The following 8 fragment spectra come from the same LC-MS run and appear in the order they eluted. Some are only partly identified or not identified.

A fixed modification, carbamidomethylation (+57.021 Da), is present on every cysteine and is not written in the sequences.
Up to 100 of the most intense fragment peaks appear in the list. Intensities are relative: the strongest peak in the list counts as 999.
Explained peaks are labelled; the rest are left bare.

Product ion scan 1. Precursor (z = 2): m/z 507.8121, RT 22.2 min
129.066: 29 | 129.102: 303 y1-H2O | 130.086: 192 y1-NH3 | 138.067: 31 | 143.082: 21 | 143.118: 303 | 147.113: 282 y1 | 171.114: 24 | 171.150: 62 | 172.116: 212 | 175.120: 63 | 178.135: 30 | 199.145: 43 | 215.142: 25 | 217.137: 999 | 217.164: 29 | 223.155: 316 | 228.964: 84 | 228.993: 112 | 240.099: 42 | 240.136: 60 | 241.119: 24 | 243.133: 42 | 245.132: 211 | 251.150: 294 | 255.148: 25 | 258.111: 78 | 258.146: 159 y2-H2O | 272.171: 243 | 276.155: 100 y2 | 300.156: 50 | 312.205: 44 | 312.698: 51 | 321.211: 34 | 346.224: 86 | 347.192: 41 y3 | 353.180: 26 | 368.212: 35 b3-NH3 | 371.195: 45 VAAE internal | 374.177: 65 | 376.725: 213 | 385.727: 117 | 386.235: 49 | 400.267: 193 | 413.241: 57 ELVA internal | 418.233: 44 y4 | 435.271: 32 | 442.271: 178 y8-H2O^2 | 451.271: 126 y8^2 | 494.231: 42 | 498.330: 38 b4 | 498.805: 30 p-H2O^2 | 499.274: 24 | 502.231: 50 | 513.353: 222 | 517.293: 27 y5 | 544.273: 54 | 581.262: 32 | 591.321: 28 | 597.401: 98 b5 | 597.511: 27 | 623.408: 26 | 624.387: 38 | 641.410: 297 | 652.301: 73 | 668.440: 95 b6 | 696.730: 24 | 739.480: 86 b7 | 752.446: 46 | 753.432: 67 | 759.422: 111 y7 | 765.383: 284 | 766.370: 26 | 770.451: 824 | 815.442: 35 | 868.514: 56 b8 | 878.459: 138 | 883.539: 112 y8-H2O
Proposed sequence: LK(me)ELVAAEK
Confidence: 0.90
Alternative assignments: none found
Modifications: methylation on K2 | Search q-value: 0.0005

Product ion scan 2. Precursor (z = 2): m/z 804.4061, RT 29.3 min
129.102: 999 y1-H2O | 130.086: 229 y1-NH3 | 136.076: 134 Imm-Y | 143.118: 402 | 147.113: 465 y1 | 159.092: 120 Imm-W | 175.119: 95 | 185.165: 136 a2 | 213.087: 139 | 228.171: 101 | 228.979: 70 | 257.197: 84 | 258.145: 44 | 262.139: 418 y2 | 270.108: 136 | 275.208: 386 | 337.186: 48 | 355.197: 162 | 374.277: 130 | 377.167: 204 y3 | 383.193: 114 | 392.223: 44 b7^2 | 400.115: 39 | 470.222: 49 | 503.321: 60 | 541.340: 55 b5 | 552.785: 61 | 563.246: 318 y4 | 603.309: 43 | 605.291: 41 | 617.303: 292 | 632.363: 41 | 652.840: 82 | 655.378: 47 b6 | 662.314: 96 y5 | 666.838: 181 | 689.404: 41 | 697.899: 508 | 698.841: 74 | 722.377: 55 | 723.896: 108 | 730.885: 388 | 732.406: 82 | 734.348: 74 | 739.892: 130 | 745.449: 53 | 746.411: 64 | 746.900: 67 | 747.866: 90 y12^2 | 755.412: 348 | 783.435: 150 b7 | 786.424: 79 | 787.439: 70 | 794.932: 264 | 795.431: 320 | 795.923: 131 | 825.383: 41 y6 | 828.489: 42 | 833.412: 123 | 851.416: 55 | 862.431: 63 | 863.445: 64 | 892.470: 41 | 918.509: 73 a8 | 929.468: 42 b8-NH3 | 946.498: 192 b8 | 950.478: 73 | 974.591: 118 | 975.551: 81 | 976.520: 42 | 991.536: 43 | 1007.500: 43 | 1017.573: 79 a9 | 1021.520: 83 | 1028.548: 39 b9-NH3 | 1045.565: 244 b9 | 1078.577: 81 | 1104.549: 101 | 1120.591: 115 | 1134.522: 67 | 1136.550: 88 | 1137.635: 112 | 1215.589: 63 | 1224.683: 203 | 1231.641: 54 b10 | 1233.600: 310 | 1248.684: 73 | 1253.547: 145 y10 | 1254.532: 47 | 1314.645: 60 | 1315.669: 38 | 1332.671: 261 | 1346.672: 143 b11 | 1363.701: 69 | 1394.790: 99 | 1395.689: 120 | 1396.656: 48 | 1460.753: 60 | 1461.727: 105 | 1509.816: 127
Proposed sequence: IVK(me)GENQYVWDDK
Confidence: 0.85
Alternative assignments: none found
Modifications: methylation on K3 | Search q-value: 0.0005

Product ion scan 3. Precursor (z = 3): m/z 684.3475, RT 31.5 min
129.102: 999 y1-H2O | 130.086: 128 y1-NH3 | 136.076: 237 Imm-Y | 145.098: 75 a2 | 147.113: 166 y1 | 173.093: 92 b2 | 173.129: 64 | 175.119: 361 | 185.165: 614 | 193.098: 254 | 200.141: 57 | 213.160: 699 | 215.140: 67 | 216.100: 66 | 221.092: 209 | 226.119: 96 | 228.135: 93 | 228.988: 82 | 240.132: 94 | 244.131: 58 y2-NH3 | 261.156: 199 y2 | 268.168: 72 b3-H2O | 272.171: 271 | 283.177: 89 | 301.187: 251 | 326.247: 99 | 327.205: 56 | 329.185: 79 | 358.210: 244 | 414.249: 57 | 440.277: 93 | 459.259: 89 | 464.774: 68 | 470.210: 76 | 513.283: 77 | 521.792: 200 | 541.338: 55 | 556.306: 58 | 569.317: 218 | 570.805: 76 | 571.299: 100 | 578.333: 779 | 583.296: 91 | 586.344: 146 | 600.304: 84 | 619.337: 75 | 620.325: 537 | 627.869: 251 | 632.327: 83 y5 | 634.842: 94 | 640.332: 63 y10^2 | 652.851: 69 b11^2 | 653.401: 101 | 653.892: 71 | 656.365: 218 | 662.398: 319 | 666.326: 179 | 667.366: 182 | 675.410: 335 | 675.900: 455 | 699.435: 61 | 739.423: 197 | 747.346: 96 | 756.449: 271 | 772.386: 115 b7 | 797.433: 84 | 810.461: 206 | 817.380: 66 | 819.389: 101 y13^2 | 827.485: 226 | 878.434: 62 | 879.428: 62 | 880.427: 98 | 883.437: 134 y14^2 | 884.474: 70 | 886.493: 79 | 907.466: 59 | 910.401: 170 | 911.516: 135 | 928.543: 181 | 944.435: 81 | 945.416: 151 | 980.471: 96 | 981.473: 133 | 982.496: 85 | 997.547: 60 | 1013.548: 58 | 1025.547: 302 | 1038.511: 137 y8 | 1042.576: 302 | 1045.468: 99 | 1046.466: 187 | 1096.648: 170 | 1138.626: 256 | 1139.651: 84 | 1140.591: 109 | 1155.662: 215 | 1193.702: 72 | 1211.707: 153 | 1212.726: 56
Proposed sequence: ATIKN(deam)NELQKYDELENK
Confidence: 0.45
Alternative assignments: ATIKNN(deam)ELQKYDELENK 0.45
The site of the modification is ambiguous.

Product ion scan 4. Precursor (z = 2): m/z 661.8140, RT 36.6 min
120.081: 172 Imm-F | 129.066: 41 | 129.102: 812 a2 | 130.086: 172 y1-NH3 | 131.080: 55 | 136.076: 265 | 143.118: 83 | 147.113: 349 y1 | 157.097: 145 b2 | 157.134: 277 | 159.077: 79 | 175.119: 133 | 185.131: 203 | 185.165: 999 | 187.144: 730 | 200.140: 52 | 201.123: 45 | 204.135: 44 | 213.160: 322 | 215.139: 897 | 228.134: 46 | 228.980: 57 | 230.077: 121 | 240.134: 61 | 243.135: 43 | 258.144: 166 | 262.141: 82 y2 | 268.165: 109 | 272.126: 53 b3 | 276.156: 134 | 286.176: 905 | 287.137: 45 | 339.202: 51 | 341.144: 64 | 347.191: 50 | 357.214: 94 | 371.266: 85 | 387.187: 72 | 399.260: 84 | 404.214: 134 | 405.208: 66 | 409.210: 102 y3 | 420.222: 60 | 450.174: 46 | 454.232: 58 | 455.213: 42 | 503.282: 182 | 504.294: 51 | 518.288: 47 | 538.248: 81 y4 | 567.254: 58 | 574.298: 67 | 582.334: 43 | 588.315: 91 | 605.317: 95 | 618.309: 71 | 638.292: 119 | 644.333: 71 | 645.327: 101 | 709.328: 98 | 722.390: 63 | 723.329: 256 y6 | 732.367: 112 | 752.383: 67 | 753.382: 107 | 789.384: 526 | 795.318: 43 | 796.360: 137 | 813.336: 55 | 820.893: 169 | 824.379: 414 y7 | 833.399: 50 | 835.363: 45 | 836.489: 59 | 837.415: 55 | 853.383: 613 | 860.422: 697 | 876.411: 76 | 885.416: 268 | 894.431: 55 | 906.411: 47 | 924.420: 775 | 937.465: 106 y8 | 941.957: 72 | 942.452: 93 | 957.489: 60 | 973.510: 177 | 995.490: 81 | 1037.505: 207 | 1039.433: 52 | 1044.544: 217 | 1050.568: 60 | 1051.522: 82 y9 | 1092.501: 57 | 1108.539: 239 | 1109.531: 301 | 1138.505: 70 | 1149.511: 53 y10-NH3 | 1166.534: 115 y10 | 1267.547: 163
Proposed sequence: GVN(deam)NLTGQEFDK
Confidence: 0.95
Alternative assignments: none found
Modifications: deamidation on N3 | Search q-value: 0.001

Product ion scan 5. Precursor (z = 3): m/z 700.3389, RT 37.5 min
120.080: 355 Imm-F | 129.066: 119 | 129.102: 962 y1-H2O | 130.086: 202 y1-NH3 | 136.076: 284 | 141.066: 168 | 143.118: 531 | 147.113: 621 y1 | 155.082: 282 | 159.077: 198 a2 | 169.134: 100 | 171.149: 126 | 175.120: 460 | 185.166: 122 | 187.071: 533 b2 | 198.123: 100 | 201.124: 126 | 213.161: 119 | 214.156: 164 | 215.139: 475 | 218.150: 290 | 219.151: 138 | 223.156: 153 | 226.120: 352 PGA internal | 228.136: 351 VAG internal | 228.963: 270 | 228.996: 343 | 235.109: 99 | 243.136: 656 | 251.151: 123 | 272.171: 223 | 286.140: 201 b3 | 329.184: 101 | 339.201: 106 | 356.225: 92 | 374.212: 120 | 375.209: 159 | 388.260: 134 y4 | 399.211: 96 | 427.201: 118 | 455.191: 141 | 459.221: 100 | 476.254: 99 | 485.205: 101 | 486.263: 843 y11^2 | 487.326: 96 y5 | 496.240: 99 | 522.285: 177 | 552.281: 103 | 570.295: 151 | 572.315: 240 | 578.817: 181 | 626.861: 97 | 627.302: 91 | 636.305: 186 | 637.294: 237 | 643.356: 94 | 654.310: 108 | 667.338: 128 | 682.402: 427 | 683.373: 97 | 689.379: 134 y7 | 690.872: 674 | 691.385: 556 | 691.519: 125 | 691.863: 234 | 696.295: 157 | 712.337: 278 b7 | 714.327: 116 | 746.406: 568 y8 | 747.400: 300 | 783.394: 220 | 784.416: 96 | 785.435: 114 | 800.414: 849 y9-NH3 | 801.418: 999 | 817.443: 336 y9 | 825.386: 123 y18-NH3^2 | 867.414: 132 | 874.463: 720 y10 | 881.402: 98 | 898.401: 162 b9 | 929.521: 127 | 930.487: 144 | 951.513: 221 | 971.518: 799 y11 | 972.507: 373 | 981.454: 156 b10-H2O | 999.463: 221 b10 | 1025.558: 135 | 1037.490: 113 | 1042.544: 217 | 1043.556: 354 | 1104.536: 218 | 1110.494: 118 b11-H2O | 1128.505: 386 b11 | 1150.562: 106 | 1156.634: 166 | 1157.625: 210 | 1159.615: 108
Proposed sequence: GEVFAAHAN(deam)TEPGAGSDVAGIK
Confidence: 0.98
Alternative assignments: none found
Modifications: deamidation on N9 | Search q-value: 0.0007

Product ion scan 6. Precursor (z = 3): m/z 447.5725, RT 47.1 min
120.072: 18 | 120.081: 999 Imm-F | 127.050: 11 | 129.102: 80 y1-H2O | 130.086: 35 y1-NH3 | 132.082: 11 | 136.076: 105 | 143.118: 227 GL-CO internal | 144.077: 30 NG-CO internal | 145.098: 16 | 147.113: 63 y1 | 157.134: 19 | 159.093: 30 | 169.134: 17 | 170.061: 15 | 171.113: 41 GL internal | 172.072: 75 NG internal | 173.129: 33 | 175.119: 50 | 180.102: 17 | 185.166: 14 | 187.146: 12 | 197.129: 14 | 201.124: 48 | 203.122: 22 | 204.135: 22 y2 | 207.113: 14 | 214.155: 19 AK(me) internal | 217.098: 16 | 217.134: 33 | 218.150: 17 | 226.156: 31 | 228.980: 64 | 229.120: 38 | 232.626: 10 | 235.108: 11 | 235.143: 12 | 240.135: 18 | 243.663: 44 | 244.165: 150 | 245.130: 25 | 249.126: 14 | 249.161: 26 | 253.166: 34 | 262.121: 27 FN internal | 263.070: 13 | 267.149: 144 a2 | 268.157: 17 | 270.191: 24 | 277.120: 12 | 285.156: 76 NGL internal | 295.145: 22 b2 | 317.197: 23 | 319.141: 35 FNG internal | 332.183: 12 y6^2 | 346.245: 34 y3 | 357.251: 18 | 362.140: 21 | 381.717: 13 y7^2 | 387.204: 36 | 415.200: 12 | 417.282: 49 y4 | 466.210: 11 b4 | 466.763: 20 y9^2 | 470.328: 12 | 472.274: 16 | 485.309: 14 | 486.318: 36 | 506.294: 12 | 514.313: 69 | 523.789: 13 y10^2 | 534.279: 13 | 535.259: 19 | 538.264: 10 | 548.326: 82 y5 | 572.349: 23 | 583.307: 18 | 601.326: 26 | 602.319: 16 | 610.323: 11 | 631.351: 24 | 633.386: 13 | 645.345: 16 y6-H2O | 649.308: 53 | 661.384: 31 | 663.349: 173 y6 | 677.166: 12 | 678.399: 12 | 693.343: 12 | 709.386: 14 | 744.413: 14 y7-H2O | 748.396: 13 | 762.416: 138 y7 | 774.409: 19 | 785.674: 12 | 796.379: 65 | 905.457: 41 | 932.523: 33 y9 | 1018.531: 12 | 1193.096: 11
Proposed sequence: FFNGLVDMAK(me)GK
Confidence: 0.80
Alternative assignments: none found

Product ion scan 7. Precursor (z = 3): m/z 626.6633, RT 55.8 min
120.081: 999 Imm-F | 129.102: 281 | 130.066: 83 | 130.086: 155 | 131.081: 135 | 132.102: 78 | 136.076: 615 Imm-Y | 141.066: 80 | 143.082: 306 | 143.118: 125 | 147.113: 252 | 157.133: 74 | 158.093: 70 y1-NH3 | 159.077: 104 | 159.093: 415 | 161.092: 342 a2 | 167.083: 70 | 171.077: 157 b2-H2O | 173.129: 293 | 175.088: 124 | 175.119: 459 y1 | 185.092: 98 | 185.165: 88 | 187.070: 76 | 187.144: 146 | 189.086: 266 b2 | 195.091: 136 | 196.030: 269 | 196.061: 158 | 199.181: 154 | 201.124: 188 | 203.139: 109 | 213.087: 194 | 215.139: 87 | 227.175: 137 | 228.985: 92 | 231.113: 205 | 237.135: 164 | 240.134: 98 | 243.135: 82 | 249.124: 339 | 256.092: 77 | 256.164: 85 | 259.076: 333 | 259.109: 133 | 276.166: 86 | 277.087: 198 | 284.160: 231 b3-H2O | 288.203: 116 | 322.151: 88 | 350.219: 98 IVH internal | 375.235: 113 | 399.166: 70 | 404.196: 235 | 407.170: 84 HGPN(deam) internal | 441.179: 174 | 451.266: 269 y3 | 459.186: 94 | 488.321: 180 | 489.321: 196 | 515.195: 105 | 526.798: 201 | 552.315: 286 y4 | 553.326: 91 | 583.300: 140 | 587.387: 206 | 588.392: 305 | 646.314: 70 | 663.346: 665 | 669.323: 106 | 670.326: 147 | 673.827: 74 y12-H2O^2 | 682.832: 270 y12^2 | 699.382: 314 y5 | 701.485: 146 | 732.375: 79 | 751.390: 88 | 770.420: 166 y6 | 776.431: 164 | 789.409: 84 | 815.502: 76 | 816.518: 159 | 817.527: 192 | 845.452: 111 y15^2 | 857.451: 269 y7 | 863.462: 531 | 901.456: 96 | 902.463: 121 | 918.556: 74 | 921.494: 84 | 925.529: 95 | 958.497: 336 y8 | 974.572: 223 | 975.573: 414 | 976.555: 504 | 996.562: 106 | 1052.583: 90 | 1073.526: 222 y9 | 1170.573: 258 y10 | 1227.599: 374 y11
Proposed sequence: STLIVHGPN(deam)TSAFTLYR
Confidence: 0.98
Alternative assignments: none found
Modifications: deamidation on N9 | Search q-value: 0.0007

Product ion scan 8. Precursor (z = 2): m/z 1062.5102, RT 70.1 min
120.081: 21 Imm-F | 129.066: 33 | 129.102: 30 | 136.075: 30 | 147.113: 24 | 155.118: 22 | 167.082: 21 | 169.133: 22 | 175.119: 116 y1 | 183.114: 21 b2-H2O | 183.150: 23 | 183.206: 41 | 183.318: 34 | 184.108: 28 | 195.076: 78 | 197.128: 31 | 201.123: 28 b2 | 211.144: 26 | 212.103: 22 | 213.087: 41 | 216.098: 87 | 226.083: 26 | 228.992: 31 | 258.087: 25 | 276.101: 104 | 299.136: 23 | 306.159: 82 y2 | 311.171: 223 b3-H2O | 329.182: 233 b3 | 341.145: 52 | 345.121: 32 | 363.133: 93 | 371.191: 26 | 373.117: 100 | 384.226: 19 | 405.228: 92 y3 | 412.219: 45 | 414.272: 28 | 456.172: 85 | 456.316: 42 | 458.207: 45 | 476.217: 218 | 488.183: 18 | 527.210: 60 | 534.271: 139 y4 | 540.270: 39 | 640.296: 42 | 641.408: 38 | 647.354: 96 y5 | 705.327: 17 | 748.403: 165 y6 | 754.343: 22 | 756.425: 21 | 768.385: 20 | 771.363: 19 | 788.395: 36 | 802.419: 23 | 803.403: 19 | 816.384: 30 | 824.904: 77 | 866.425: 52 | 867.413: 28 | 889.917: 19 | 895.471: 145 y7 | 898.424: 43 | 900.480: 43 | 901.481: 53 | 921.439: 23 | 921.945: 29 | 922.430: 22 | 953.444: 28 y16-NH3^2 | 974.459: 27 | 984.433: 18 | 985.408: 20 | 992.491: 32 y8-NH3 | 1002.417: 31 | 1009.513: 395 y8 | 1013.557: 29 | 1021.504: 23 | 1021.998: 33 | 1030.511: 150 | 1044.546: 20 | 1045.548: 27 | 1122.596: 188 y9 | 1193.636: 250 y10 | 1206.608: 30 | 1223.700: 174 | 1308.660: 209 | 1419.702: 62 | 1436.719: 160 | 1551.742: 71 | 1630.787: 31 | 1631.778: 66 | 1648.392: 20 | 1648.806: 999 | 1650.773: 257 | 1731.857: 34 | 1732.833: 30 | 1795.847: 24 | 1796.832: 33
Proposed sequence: ISQMPDQ(deam)EAINFTIEVMR via the M+1 peak
Confidence: 0.85
Alternative assignments: none found
Modifications: deamidation on Q7

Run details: Sample conditions: organism: Metallosphaera javensis; material: whole cells; treatment: none (host monoculture). Peptides were produced with trypsin as the protease. Spectra from Orbitrap Exploris 480, fragmentation method HCD.